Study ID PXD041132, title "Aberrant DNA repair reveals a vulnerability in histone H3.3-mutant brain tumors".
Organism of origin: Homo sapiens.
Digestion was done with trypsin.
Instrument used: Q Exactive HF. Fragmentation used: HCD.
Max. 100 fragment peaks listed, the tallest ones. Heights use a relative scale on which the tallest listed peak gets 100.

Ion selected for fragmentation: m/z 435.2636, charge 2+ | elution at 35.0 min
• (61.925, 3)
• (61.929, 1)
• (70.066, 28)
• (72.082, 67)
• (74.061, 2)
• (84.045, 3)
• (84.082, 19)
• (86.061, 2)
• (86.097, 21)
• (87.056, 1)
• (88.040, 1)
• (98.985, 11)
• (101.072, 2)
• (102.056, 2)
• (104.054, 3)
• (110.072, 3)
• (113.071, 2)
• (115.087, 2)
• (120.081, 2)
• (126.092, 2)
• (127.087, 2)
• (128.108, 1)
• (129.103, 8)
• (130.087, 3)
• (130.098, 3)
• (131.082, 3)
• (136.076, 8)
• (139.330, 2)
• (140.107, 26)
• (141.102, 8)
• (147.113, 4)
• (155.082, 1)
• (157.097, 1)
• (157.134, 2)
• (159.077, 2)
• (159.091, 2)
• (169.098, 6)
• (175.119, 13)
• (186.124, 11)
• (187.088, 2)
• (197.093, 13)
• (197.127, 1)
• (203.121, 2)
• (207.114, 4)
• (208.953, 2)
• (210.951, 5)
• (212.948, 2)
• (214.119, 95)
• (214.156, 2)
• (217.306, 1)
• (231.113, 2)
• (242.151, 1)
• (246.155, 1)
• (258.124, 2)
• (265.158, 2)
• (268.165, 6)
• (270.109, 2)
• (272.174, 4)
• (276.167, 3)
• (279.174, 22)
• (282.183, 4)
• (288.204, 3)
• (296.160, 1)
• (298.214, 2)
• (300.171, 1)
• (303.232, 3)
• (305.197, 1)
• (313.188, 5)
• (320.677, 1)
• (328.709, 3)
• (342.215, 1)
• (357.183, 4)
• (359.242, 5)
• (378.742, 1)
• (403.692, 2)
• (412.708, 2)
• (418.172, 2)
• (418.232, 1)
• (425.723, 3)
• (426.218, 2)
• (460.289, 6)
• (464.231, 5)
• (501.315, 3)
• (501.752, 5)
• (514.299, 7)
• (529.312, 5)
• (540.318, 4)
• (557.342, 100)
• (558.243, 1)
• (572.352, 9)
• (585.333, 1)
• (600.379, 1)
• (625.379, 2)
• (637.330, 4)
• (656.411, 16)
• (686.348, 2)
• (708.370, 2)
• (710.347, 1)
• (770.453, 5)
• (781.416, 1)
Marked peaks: {"70.066": "imm P", "72.082": "imm V", "74.061": "imm T", "87.056": "imm N", "175.119": "y1", "186.124": "a2", "197.093": "b2-NH3", "197.127": "internal-VP", "214.119": "b2", "276.167": "y2", "279.174": "y4^2+", "282.183": "internal-PK(prop)", "296.160": "b3-NH3", "313.188": "b3", "328.709": "y5^2+", "460.289": "y3", "540.318": "y4-NH3", "557.342": "y4", "656.411": "y5", "770.453": "y6"}
Putative peptide: VNVPK(prop)TR
Chance of being right: 0.90
PTMs: propionylation on K5
Calculated mass: 868.5131 Da
Intensity explained: 58%
Cleavages seen: 6 of 6
Neutral mass: 868.513 Da
Order not fixed by the main ion series: none